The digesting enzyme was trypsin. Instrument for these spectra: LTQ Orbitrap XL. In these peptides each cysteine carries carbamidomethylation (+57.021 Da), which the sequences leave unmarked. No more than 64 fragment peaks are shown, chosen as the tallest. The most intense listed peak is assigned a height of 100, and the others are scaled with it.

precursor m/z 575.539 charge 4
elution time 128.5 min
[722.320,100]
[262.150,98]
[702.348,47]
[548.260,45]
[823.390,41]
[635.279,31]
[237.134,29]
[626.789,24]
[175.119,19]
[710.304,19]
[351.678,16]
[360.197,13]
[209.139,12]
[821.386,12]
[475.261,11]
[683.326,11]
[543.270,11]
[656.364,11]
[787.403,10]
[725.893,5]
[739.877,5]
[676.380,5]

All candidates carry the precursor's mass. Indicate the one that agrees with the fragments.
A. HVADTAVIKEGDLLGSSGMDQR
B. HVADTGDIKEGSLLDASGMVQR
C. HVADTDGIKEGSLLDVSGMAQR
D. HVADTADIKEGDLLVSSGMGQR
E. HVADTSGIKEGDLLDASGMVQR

D.

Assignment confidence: 0.90
Peak annotations: 175.119: y1 +R; 360.197: y3 +GQ; 548.260: y5 +GM; 635.279: y6 +S; 722.320: y7 +S; 821.386: y8 +V; 237.134: b2 +HV; 710.304: b7; 823.390: b8 +I; 626.789: b12²⁺; 683.326: b13²⁺ +L; 739.877: b14²⁺ +L; 209.139: a2